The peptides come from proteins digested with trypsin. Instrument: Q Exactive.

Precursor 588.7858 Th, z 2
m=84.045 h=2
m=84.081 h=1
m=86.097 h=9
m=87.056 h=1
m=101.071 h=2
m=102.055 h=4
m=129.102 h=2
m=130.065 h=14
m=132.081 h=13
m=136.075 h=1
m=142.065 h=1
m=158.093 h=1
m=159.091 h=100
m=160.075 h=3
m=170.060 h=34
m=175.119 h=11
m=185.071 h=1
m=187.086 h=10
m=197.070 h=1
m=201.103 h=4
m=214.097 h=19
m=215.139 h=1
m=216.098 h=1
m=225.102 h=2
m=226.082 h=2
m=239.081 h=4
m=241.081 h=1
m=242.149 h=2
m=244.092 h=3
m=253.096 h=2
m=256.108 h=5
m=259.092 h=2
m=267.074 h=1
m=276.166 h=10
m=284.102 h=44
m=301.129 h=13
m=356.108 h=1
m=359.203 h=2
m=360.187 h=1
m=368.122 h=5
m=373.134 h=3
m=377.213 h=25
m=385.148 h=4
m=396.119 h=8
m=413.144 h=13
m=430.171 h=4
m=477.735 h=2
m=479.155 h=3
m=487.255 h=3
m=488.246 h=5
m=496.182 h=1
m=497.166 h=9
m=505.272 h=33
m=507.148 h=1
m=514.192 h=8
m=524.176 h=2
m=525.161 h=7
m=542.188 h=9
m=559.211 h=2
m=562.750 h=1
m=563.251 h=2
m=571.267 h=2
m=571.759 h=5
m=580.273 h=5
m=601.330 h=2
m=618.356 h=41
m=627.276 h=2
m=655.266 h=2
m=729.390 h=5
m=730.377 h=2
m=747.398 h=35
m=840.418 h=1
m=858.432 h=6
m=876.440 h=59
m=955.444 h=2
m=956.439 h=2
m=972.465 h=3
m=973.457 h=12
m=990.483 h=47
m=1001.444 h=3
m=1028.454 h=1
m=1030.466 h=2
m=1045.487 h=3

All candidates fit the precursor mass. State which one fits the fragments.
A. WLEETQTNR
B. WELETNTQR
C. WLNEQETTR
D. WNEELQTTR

D, i.e. WNEELQTTR. Per candidate, the matched b and y ions number 2 for A, 2 for B, 4 for C and 11 for D.

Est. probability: 99%
Peak annotations: 84.045 E-H2O immonium, 86.097 L/I immonium, 87.056 N immonium, 101.071 Q immonium, 102.055 E immonium, 158.093 y1-NH3, 159.091 W immonium, 175.119 y1, 216.098 internal NE-CO, 226.082 internal NE-H2O, 241.081 internal EE-H2O, 242.149 internal LQ, 244.092 internal NE, 259.092 internal EE, 276.166 y2, 284.102 b2-NH3, 301.129 b2, 359.203 y3-H2O, 360.187 y3-NH3, 373.134 internal NEE, 377.213 y3, 413.144 b3-NH3, 430.171 b3, 488.246 y4-NH3, 505.272 y4, 542.188 b4-NH3, 559.211 b4, 580.273 p-NH3^2, 601.330 y5-NH3, 618.356 y5, 655.266 b5-NH3, 729.390 y6-H2O, 730.377 y6-NH3, 747.398 y6, 858.432 y7-H2O, 876.440 y7, 972.465 y8-H2O, 973.457 y8-NH3, 990.483 y8